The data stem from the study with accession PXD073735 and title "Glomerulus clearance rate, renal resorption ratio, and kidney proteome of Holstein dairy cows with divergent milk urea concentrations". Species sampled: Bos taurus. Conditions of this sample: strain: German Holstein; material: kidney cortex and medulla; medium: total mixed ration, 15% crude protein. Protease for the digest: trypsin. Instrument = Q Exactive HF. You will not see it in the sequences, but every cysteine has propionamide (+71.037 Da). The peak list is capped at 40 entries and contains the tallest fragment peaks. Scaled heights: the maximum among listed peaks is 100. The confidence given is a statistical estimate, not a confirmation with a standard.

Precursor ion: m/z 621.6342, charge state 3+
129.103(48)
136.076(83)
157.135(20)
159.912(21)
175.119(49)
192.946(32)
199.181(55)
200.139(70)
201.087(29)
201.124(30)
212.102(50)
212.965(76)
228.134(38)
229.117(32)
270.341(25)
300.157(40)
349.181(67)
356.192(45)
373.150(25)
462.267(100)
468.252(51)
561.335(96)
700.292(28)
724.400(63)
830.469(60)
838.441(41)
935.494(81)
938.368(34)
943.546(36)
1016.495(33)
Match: NLQGGDDLDPNYVLSSR (99%)
Modifications: none
Elemental formula: C78H123N23O30
Calculated mass: 1861.8806 Da
Cleavages seen: 10 of 16
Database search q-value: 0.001
Species: Bos taurus
Termini: one end was not made by the enzyme
Annotated peaks: {"imm(Y)": 136.076, "y1": 175.119, "a2": 200.139, "LS internal": 201.124, "PN internal": 212.102, "b2": 228.134, "DL internal": 229.117, "y3": 349.181, "b3": 356.192, "y4": 462.267, "y8(2+)": 468.252, "y5": 561.335, "b7": 700.292, "y6": 724.400, "y7": 838.441, "y8": 935.494}